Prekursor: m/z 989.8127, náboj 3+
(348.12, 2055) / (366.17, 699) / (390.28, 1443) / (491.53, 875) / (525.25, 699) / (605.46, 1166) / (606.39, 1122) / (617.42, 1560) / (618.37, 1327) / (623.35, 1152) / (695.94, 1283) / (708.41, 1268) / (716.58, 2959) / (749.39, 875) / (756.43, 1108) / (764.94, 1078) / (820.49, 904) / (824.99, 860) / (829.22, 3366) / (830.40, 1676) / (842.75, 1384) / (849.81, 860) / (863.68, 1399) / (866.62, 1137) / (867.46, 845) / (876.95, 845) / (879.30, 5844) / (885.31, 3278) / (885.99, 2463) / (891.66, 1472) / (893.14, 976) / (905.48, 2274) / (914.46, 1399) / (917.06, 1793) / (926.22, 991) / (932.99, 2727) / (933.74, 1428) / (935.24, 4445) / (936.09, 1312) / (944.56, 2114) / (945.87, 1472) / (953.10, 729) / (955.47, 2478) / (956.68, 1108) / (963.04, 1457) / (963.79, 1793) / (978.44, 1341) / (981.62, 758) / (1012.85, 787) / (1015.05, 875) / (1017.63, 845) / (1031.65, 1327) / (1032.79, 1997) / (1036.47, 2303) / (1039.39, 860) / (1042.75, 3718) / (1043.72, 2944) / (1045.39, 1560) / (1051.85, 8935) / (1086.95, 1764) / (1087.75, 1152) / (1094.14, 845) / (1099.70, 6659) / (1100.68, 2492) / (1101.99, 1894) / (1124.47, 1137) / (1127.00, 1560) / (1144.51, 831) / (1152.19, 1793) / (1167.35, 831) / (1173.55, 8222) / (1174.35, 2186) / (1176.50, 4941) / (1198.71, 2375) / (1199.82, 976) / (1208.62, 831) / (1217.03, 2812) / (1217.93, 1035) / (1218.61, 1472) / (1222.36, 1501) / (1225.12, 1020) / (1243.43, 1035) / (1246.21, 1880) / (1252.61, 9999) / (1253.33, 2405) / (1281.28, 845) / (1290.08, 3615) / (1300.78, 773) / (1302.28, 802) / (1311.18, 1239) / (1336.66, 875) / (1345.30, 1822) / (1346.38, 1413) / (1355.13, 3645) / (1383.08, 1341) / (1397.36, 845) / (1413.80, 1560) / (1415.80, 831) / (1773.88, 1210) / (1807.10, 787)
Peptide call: DYSVASGSVDTPVLDQLVGYYVNIQSR and a sodium ion in place of a proton (+21.982 Da), position not fixed by the fragments
Match confidence: 90%
From protein: AMP-dependent synthetase/ligase domain-containing protein (Tb06.4M18.120, Q584V5); Residues: 47-73; Neutral mass: 2966.416 Da
Peak identities:
390.28  y3
617.42  y5
716.58  y6
1042.75  y8
1099.70  y9
1198.71  y10
1051.85  y18^2+
1173.55  y21^2+
1217.03  y22^2+
1252.61  y23^2+
366.17  b3
623.35  b6
866.62  b9
1300.78  b13
1413.80  b14
764.94  b15^2+
829.22  b16^2+
885.31  b17^2+
935.24  b18^2+
963.79  b19^2+
1045.39  b20^2+
1176.50  b22^2+
1290.08  b24^2+
1397.36  b26^2+
749.39  b8-H2O
926.22  b18-H2O^2+
1167.35  b22-H2O^2+
1043.72  y8 isotope
1100.68  y9 isotope
1199.82  y10 isotope

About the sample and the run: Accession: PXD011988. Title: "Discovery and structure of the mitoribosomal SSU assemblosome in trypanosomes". The sample was taken from Trypanosoma brucei brucei TREU927. Reduction (TCEP), alkylation (iodoacetamide), Lys-C and trypsin digestion, Sep-Pak tC18 cleanup; LC-MS/MS on LTQ Orbitrap Elite, 120,000 resolution MS1, ion trap fragmentation. Recorded for this sample: strain: TREU927; material: affinity-purified mitoribosomal small subunit assembly intermediate. Proteolysis was carried out with trypsin. For these measurements the instrument was LTQ Orbitrap Elite. MS2 resolution: low (0.5 m/z tolerance).